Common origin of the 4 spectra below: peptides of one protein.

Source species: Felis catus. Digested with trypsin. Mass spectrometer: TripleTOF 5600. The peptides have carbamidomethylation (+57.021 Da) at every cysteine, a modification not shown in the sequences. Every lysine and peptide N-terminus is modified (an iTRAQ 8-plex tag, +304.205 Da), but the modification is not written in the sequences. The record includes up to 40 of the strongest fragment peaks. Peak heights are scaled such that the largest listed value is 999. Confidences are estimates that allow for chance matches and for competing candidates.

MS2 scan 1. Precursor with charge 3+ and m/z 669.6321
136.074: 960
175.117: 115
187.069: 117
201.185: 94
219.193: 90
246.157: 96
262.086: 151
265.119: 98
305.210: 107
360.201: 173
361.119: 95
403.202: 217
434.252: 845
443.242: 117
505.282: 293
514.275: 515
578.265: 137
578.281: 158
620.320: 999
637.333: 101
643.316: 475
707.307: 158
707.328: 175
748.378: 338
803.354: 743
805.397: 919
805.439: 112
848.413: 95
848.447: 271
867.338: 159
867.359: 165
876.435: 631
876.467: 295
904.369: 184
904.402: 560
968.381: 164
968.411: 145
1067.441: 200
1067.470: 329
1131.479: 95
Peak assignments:
  175.117 y1 +R
  246.157 y2 +A
  360.201 y3 +N
  578.265 y5 +AM[Oxidation]
  707.307 y6 +E
  867.338 y7 +C
  968.381 y8 +T
  434.252 b1 +E
  620.320 b3 +AD
  748.378 b4 +Q
  805.397 b5 +G
  876.435 b6 +A
  643.316 y6-CH4SO
  187.069 internal AD
  262.086 internal TC
  265.119 internal YT
  136.074 imm. Y
  305.210 tag ion
Best hit: EADQGAYTCEAM[Oxidation]NAR
Certainty: very strong

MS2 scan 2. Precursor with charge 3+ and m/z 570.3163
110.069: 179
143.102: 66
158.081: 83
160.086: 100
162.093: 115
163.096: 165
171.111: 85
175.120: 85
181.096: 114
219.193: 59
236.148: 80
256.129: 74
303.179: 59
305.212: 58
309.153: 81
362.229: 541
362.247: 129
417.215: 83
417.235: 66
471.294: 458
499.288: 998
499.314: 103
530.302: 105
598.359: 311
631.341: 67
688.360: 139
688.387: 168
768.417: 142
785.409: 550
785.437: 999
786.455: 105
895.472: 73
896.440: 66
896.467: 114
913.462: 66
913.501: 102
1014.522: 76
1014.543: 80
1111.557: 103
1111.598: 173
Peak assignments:
  175.120 y1 +R
  303.179 y2 +Q
  417.215 y3 +N
  530.302 y4 +L
  631.341 y5 +T
  688.387 y6 +G
  785.437 y7 +P
  913.501 y8 +Q
  1014.543 y9 +T
  1111.598 y10 +P
  362.229 b1 +G
  499.288 b2 +H
  598.359 b3 +V
  895.472 y8-H2O
  896.467 y8-NH3
  471.294 a2
  256.129 internal PGT
  110.069 imm. H
  305.212 tag ion
Best hit: GHVPTQPGTLNQR
Certainty: very strong

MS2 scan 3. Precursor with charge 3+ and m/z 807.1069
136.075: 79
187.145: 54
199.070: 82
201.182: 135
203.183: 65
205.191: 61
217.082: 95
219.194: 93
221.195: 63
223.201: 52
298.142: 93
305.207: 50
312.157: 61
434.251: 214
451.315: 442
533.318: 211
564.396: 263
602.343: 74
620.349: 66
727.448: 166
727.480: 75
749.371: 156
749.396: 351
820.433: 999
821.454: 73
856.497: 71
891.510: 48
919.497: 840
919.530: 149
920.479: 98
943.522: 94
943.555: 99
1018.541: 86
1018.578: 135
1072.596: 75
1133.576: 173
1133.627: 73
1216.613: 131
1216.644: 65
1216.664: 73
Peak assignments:
  451.315 y1 +K
  564.396 y2 +L
  727.448 y3 +Y
  856.497 y4 +E
  943.555 y5 +S
  1072.596 y6 +E
  434.251 b1 +E
  533.318 b2 +V
  620.349 b3 +S
  749.396 b4 +E
  820.433 b5 +A
  919.497 b6 +V
  1018.578 b7 +V
  1133.576 b8 +D
  602.343 b3-H2O
  1216.644 b9-H2O
  199.070 internal SE-H2O
  217.082 internal SE
  136.075 imm. Y
Best hit: EVSEAVVDTLESEYLK
Certainty: very strong

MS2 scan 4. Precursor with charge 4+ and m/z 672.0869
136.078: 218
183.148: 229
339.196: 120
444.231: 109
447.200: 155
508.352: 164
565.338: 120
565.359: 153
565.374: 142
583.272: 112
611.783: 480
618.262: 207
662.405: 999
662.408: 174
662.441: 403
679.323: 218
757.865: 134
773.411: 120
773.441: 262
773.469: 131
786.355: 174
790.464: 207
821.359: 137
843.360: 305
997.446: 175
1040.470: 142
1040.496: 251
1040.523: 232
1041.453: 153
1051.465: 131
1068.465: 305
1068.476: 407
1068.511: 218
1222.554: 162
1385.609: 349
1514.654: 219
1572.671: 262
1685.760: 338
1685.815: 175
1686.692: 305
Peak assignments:
  565.359 y3 +GGK
  662.408 y4 +P
  790.464 y5 +Q
  997.446 b5
  1068.476 b6 +A
  583.272 b7++ +P
  1222.554 b8 +G
  611.783 b8++
  1385.609 b9 +Y
  1514.654 b10 +E
  786.355 b11++ +G
  1685.760 b12 +N
  843.360 b12++
  773.441 y5-NH3
  1051.465 b6-NH3
  136.078 imm. Y
Best hit: RCESCAPGYEGNPIQPGGK
Certainty: very strong

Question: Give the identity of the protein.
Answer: Heparan sulfate proteoglycan 2 (HSPG2, A0ABI8AJX6).